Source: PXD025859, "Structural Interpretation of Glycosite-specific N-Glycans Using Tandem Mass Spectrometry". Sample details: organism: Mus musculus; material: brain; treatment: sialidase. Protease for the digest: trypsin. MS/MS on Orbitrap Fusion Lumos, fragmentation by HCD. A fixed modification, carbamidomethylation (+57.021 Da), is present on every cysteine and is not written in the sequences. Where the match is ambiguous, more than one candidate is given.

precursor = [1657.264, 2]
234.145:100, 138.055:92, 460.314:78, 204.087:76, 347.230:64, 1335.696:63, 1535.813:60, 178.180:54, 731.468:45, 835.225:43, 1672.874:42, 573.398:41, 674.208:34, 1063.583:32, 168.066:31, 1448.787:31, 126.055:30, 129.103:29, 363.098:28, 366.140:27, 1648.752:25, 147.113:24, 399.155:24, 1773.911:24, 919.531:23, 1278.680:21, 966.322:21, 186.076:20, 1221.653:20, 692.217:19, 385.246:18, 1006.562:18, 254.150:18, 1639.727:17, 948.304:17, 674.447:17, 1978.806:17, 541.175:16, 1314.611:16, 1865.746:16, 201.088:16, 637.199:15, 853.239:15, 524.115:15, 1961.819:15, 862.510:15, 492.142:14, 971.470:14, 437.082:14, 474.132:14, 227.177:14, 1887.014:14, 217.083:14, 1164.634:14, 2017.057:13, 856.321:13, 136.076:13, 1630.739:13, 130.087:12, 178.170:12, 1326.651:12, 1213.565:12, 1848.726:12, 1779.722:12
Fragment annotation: 147.113 [y1], 234.145 [y2], 347.230 [y3], 460.314 [y4], 573.398 [y5], 674.447 [y6], 731.468 [y7], 862.510 [y8], 919.531 [y9], 1006.562 [y10], 1063.583 [y11], 1164.634 [y12], 1221.653 [y13], 1278.680 [y14], 1335.696 [y15], 1448.787 [y16], 1535.813 [y17], 1672.874 [y18], 1773.911 [y19], 1887.014 [y20], 201.088 [b2], 692.217 [b6], 1865.746 [b16], 1978.806 [b17], 129.103 [y1-H2O], 130.087 [y1-NH3], 399.155 [b4-H2O], 674.208 [b6-H2O], 1848.726 [b16-NH3], 1648.752 [p-NH3²⁺], 217.083 [int(ES)], 227.177 [int(LL)], 363.098 [int(SCD)], 385.246 [int(GTLL)], 492.142 [int(ESCD)]
Best match: EAESCDCLQ[Deamidated]GFQ[Deamidated]LTHSLGGGTGSGMGTLLISK
Match confidence: 20%
Alternatives: EAESCDCLQ[Deamidated]GFQ[Deamidated]LTHSLGGGTGSGMGTLLLSK (20%); anything else (60%)
The sequence fits with Ile and with Leu.